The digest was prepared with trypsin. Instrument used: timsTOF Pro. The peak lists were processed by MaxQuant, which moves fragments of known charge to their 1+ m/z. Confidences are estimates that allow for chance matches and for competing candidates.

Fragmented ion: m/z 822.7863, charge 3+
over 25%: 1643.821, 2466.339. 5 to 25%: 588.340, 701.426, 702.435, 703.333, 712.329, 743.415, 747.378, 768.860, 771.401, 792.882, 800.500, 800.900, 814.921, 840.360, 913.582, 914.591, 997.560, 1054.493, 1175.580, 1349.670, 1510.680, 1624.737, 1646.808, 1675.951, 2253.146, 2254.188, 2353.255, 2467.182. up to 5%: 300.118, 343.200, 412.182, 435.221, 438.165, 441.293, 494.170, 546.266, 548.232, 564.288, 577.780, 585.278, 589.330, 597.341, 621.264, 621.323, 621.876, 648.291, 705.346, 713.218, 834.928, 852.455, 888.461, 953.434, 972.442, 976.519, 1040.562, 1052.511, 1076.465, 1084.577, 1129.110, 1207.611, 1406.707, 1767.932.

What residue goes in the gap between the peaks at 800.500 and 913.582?
Difference 113.082, in line with leucine or isoleucine (L/I) (residue mass 113.084).

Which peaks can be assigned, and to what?
- 588.340: y6
- 701.426: y7 +I
- 800.500: y8 +V
- 913.582: y9 +L
- 621.876: y12 2+ +NSK
- 976.519: y18 2+
- 1040.562: y19 2+ +K
- 2254.188: y21 +SS
- 2353.255: y22 +V
- 953.434: b8
- 1052.511: b9 +V
- 768.860: b14-NH3 2+
- 2466.339: parent

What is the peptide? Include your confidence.
IVSSKDYC[Carbamidomethyl]VTANSKLVIITAGAR
Match probability: 99%
Could also be: n/a